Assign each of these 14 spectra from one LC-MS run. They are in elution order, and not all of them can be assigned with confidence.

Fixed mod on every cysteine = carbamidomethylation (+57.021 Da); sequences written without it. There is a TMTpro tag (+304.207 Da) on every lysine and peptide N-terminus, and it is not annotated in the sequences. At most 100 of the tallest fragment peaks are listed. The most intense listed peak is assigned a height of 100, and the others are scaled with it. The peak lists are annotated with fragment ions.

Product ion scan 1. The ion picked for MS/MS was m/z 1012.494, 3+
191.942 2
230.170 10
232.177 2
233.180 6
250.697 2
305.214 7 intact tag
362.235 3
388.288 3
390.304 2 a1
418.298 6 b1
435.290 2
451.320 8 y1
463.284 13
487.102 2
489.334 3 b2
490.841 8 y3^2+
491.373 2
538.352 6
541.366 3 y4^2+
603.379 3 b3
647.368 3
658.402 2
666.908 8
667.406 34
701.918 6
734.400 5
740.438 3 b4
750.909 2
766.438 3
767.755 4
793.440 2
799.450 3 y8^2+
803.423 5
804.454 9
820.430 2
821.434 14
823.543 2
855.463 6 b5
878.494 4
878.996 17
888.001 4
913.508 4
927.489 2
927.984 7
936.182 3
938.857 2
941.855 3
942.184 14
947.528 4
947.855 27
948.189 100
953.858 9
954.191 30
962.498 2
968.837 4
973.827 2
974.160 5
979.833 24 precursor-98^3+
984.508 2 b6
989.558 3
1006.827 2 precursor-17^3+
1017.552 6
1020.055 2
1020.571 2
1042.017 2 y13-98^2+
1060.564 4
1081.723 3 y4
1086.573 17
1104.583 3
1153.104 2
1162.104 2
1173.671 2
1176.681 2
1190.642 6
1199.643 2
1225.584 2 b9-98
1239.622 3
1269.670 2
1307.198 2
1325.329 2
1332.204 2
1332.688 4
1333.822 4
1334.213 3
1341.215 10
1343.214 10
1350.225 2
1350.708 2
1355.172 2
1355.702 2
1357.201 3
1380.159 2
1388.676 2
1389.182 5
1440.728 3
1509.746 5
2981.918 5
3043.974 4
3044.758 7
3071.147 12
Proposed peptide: LANHDEGS[Phospho]DDEEEETPKK - 0.90
Explained intensity: 14% | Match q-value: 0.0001 | From protein: Coiled-coil and C2 domain-containing protein 1A (Cc2d1a, Q8K1A6) | Residues: 428-445

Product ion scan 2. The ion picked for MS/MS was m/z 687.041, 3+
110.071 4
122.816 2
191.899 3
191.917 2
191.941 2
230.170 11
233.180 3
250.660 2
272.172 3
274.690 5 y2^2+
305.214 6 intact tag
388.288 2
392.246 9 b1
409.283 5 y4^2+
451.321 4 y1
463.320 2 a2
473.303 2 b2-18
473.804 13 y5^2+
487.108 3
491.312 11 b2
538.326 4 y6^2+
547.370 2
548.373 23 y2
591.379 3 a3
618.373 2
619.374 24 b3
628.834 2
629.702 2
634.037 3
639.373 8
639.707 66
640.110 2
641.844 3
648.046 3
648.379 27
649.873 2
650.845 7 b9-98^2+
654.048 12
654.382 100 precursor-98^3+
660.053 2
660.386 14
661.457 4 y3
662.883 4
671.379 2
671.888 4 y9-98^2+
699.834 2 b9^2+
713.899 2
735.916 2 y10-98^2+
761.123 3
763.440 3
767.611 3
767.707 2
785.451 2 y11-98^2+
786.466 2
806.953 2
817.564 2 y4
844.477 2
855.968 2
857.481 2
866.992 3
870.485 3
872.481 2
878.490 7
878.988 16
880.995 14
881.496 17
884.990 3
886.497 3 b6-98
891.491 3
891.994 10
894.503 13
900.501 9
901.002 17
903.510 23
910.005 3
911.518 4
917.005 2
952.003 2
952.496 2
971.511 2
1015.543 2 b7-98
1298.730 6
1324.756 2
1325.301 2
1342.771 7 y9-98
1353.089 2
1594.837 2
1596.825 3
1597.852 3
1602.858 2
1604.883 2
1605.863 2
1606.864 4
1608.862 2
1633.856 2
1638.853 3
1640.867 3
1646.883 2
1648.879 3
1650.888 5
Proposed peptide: SVQPTS[Phospho]EERIPK - 0.55; SVQPT[Phospho]SEERIPK - 0.40
From protein: Septin-9 (Septin9, Q80UG5) | Residues: 325-336

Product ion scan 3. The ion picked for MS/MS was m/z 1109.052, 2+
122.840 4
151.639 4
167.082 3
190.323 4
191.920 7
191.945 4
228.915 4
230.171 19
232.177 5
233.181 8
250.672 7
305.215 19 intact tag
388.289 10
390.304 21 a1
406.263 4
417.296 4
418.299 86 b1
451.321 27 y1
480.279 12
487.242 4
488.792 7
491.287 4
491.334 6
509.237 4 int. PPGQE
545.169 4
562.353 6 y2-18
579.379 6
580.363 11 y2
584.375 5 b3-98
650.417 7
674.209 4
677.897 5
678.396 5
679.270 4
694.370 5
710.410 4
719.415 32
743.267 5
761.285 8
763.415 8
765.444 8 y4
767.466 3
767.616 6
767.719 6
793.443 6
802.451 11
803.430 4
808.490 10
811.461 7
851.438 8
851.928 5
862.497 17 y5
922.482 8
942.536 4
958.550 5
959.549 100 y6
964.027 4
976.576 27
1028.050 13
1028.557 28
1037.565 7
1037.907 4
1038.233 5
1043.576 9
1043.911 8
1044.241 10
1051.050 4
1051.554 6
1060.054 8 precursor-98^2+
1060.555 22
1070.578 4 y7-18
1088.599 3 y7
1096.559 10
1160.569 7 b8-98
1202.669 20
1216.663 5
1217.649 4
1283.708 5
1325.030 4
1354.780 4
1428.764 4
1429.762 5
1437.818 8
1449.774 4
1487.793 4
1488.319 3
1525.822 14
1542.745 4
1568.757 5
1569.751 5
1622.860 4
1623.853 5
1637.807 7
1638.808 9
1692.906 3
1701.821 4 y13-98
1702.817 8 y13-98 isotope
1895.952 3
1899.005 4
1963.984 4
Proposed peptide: LPS[Phospho]M[Oxidation]GDQEPPGQEK - 0.99
Explained intensity: 36% | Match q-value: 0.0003 | From protein: Cystine/glutamate transporter (Slc7a11, Q9WTR6) | Residues: 24-37

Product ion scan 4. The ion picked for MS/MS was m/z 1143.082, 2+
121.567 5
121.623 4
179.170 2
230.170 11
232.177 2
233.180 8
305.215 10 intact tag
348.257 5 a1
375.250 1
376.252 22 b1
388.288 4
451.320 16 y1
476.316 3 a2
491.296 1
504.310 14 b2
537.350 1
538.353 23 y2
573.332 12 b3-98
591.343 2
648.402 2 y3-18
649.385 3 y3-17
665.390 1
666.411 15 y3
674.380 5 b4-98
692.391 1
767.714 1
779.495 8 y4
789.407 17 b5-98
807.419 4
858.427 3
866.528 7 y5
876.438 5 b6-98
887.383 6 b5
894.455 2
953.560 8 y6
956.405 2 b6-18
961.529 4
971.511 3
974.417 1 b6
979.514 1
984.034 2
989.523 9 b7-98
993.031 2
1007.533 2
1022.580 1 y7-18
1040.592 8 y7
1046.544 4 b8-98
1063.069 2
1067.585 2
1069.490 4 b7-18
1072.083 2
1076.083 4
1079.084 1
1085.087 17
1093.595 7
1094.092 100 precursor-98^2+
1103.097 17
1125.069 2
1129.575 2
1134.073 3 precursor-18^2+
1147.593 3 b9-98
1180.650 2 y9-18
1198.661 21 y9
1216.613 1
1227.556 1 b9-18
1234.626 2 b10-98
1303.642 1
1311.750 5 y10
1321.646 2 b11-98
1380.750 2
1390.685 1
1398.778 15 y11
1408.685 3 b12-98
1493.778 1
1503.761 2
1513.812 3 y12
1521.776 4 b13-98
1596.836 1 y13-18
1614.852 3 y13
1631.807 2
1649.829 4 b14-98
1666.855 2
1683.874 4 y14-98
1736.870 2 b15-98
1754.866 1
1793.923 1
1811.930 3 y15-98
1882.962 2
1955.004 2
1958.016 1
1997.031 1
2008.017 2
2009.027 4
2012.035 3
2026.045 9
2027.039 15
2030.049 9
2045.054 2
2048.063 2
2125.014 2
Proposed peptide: AQS[Phospho]TDSLGTSSSLQSK - 0.65; AQST[Phospho]DSLGTSSSLQSK - 0.30
From protein: Rab GTPase-binding effector protein 1 (Rabep1, O35551) | Residues: 405-420

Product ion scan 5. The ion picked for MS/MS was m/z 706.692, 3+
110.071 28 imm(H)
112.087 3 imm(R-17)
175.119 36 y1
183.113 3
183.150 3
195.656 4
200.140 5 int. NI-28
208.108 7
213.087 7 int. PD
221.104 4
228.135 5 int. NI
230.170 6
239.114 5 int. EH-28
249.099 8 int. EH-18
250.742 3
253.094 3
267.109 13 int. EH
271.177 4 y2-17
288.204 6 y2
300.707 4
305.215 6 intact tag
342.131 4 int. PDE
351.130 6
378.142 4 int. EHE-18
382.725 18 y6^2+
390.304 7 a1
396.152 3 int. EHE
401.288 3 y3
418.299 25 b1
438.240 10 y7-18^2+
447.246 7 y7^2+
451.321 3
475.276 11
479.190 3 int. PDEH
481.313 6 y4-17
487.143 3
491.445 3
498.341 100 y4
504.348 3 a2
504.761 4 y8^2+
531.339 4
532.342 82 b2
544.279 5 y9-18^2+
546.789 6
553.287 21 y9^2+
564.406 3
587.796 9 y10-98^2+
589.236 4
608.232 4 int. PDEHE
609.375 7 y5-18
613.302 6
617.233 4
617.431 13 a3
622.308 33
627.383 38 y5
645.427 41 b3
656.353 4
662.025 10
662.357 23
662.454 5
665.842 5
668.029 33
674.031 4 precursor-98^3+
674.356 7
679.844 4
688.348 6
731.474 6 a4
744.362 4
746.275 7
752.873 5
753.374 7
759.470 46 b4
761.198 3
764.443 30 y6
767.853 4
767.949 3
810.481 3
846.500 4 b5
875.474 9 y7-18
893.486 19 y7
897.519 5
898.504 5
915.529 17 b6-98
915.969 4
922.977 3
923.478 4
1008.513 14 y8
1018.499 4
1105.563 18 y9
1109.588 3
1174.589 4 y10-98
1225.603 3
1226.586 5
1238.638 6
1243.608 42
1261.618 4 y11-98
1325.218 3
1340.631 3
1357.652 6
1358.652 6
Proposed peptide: LNINSS[Phospho]PDEHEPLLR - 0.99
Explained intensity: 67% | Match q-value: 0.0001 | From protein: Bone morphogenetic protein receptor type-2 (Bmpr2, O35607) | Residues: 858-872

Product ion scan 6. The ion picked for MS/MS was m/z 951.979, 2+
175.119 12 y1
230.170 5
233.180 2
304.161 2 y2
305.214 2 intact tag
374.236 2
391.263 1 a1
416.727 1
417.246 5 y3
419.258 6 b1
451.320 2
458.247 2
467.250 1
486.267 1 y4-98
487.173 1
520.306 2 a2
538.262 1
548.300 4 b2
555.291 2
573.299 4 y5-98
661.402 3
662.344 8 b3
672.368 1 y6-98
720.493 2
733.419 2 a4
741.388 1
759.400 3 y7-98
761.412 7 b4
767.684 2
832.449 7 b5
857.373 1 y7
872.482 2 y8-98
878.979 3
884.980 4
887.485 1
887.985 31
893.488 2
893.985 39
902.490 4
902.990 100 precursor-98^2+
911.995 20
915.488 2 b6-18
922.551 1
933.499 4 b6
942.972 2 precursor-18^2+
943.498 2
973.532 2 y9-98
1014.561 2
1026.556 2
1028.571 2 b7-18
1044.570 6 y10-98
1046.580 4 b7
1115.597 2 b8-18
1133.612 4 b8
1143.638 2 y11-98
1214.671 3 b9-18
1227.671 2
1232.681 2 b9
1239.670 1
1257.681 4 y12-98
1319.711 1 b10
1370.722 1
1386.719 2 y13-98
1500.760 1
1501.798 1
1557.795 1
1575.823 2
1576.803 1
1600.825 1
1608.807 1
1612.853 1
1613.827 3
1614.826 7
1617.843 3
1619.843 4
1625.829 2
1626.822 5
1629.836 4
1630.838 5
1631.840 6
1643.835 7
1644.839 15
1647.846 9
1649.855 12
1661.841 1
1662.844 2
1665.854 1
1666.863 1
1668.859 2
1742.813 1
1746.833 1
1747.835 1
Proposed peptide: NENVATLSVSS[Phospho]LER - 0.98
Explained intensity: 47% | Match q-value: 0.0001 | From protein: Adhesion G protein-coupled receptor B1 (Adgrb1, Q3UHD1) | Residues: 1457-1470

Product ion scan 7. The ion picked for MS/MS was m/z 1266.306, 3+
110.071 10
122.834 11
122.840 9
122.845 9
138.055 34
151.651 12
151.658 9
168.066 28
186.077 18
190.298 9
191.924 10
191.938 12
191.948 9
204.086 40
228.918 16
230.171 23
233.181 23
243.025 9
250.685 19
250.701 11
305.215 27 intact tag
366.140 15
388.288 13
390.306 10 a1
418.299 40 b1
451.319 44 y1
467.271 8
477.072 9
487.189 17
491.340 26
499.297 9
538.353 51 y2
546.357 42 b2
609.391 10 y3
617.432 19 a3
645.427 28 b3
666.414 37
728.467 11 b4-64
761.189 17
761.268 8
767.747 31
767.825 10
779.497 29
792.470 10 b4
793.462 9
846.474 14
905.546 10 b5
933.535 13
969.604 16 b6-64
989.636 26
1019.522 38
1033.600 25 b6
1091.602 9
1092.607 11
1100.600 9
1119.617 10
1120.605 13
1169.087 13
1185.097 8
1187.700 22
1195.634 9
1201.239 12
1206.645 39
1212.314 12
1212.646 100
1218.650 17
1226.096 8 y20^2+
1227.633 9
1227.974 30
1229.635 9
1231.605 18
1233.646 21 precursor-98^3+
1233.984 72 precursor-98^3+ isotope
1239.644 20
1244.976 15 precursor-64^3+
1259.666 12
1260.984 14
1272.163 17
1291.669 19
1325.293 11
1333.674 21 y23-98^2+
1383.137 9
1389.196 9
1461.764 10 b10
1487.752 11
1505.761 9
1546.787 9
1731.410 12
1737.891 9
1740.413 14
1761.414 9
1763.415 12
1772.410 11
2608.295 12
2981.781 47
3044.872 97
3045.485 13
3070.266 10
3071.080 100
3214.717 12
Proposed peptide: LQVM[Oxidation]IQPSEDIVRPENGPEQPQAGSS[Phospho]ASK - 0.45; LQVM[Oxidation]IQPSEDIVRPENGPEQPQAGS[Phospho]SASK - 0.45
From protein: Sodium- and chloride-dependent GABA transporter 1 (Slc6a1, P31648) | Residues: 567-595

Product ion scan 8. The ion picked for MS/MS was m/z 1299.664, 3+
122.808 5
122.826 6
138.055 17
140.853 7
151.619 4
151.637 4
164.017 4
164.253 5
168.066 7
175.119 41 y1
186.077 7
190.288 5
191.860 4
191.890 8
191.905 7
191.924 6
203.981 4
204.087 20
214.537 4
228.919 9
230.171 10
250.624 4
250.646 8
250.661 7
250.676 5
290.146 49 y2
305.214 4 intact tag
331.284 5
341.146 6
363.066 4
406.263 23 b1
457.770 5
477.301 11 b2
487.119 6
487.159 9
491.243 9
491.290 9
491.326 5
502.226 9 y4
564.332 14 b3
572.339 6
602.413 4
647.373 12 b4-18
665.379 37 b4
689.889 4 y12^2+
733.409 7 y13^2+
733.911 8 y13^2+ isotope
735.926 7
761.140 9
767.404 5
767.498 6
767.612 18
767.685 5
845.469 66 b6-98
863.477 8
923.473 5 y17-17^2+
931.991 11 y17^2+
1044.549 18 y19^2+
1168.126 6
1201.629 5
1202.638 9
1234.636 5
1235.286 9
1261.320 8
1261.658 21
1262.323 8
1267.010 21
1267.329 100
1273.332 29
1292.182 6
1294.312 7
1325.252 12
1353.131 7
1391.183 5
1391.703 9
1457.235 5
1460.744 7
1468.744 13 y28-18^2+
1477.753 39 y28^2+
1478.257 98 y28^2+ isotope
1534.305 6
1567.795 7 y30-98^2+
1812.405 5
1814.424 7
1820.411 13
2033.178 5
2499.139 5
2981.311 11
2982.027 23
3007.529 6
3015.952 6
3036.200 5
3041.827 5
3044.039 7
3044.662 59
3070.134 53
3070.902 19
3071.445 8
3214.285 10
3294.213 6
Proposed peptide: TASTPT[Phospho]PPQTGGSLEPQPNGESPQVAVIIRPDDR - 0.60; TASTPTPPQT[Phospho]GGSLEPQPNGESPQVAVIIRPDDR - 0.15; TASTPTPPQTGGS[Phospho]LEPQPNGESPQVAVIIRPDDR - 0.15
From protein: Eukaryotic translation initiation factor 4 gamma 1 (Eif4g1, Q6NZJ6) | Residues: 209-242

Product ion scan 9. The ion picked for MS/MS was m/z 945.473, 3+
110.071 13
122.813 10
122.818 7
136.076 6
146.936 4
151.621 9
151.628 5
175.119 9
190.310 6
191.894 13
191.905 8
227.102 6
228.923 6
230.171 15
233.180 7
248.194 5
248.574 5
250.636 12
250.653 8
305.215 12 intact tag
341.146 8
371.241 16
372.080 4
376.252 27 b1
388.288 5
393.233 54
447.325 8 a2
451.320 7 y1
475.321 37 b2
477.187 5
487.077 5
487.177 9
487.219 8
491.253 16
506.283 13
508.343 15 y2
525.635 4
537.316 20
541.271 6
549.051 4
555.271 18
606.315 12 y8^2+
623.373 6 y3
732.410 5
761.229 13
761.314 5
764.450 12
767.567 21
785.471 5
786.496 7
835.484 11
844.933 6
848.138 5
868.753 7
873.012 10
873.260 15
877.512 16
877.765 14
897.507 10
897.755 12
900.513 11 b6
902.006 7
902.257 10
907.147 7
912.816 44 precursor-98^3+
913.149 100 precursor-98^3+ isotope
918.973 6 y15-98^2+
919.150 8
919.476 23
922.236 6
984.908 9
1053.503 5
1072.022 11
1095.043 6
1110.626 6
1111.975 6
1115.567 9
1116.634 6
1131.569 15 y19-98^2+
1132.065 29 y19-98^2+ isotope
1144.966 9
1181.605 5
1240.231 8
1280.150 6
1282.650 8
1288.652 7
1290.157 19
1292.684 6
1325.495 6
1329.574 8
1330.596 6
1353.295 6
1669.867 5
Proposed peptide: AVPNVDAGS[Phospho]IISDTERSDDGK - 0.60; AVPNVDAGSIIS[Phospho]DTERSDDGK - 0.25
From protein: Neurobeachin (Nbea, Q9EPN1) | Residues: 1241-1261

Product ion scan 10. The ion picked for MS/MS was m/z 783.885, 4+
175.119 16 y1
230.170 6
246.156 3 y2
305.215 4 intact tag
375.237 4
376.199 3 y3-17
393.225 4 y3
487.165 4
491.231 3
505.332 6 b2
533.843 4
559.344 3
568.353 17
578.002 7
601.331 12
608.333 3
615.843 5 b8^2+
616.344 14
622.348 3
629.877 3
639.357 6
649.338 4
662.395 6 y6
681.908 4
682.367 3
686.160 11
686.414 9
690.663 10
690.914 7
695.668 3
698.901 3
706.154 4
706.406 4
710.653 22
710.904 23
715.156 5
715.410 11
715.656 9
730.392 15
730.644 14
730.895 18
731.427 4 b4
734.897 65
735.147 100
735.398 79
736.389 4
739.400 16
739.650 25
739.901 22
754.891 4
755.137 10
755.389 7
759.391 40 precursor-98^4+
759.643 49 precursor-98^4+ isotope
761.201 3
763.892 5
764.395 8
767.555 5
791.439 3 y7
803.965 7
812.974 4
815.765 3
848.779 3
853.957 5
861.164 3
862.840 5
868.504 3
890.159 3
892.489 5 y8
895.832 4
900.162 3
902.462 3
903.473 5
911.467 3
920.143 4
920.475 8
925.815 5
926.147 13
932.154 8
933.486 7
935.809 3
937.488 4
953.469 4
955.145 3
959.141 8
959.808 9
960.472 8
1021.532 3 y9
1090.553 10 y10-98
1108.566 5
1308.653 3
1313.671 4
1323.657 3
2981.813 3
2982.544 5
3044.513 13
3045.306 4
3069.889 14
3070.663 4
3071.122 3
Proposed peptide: SLPELDRDKS[Phospho]DS[Phospho]ETEGLVFAR - 0.90
Explained intensity: 16% | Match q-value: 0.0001 | From protein: Erythrocyte membrane protein band 4.1 like 1 (Epb41l1, E9PV14) | Residues: 1316-1336

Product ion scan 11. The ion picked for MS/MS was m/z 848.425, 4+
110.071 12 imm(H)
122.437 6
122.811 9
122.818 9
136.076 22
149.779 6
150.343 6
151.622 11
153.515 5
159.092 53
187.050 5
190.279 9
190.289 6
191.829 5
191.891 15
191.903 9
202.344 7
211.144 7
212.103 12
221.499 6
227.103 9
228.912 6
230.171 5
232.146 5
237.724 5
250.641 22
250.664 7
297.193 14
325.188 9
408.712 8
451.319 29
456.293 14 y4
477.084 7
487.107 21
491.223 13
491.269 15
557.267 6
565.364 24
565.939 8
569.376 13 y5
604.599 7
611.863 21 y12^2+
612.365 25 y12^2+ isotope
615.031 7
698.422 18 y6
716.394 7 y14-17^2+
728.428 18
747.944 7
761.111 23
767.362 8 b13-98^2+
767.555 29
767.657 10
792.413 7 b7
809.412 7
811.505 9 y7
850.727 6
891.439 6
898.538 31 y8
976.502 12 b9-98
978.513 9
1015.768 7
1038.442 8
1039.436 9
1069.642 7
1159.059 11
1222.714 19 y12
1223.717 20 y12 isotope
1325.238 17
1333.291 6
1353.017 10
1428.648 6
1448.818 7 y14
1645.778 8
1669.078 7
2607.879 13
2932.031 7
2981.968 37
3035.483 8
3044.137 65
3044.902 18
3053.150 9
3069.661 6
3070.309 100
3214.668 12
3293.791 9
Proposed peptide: SSGGGAATT[Phospho]PRHS[Phospho]PTLPEPGGLSLELPLAR - 0.55; SSGGGAAT[Phospho]TPRHS[Phospho]PTLPEPGGLSLELPLAR - 0.20; SS[Phospho]GGGAATTPRHS[Phospho]PTLPEPGGLSLELPLAR - 0.05

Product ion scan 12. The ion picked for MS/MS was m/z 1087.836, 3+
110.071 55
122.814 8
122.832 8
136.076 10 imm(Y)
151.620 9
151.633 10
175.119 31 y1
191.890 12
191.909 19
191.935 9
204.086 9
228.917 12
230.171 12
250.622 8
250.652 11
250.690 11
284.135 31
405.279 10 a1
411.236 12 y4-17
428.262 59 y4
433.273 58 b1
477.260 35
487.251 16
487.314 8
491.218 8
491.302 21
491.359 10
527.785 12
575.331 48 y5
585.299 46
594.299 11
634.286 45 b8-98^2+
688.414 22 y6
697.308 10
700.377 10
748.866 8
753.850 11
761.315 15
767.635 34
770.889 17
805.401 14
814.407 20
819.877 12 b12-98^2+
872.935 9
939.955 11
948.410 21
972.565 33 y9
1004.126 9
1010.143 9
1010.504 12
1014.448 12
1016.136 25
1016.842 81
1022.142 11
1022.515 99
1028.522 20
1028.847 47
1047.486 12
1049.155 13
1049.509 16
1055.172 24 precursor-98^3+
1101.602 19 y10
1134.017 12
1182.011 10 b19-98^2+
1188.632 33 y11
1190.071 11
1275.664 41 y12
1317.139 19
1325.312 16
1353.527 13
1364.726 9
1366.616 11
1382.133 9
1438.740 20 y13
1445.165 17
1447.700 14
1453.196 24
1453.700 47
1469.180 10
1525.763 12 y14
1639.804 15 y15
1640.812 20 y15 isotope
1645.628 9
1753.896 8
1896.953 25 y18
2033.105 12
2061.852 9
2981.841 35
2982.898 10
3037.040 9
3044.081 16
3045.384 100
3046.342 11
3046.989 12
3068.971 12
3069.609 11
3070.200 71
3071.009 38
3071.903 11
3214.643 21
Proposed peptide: QPS[Phospho]RES[Phospho]TDGSINSYSSEGNLIFPGVR - 0.50; QPS[Phospho]REST[Phospho]DGSINSYSSEGNLIFPGVR - 0.25; QPSRES[Phospho]T[Phospho]DGSINSYSSEGNLIFPGVR - 0.15
From protein: Regulating synaptic membrane exocytosis protein 1 (Rims1, Q99NE5) | Residues: 1255-1280

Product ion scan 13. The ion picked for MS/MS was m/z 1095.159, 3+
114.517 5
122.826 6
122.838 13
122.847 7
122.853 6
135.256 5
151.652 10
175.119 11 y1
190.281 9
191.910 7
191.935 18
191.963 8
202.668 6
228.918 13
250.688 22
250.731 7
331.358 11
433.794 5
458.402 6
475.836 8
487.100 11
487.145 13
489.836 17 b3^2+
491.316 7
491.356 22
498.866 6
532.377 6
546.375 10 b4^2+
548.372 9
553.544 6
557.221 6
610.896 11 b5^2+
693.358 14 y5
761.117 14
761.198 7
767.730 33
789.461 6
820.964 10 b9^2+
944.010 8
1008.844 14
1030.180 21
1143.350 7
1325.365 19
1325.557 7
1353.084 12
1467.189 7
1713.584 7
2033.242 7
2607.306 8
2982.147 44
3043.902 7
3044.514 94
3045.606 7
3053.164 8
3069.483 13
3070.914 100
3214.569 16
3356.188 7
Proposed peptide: KQIIEM[Oxidation]SADEDAS[Phospho]GS[Phospho]EDEEFIR - 0.85
Explained intensity: 9% | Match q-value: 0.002 | From protein: Protein piccolo (Pclo, Q9QYX7) | Residues: 1493-1514

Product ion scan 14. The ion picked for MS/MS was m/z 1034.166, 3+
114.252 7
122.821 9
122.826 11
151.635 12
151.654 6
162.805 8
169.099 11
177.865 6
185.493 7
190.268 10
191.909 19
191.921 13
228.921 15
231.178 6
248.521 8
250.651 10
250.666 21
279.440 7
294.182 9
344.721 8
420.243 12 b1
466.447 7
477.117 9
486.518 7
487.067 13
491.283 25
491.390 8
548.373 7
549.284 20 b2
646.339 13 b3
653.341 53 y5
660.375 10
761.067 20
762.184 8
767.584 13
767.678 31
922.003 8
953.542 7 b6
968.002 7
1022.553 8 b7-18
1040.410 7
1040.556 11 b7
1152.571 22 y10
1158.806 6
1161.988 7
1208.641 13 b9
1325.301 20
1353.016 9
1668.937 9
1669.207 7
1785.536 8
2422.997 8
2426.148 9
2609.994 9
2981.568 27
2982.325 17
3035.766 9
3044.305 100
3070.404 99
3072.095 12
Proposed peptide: DEPPPLSPAPLT[Phospho]PAT[Phospho]PSSLDPFFSR - 0.85
Explained intensity: 18% | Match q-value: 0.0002 | From protein: E3 ubiquitin-protein ligase HUWE1 (Huwe1, Q7TMY8) | Residues: 3916-3940

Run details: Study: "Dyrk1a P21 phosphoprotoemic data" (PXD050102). The sample was sourced from Mus musculus. Whole brains snap-frozen, trypsin-digested, fractionated by solid-phase extraction; phosphopeptides enriched by site-specific antibody immunoaffinity (protein A beads); LC-MS/MS on Orbitrap Fusion. The sample: material: whole brain; time: postnatal day 21; extract: phosphopeptide immunoaffinity enrichment. Enzymatic digestion was performed using trypsin. Note that the data were acquired on Orbitrap Fusion with HCD fragmentation.